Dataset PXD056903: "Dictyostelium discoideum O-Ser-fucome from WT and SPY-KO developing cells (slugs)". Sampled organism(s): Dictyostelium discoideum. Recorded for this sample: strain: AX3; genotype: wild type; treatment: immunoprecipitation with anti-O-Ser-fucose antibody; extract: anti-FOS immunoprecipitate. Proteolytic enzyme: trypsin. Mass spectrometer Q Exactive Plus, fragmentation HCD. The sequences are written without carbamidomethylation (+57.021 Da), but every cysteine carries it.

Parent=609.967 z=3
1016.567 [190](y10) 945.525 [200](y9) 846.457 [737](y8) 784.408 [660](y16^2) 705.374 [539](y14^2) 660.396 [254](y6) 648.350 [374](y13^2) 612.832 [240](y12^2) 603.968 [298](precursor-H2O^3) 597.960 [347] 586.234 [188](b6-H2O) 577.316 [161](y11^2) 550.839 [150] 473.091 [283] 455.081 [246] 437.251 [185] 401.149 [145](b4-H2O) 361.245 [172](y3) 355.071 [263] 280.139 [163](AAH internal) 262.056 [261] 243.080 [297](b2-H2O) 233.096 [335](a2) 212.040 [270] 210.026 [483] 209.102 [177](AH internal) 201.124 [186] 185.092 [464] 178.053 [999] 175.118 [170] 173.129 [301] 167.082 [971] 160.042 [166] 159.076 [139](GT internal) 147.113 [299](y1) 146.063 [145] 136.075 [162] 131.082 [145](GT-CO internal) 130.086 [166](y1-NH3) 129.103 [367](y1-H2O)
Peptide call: EMGTNAAHAVGEGIETLK [very strong, 99%]
Molecular formula: C76H126N22O28S
Share of listed intensity explained: 51%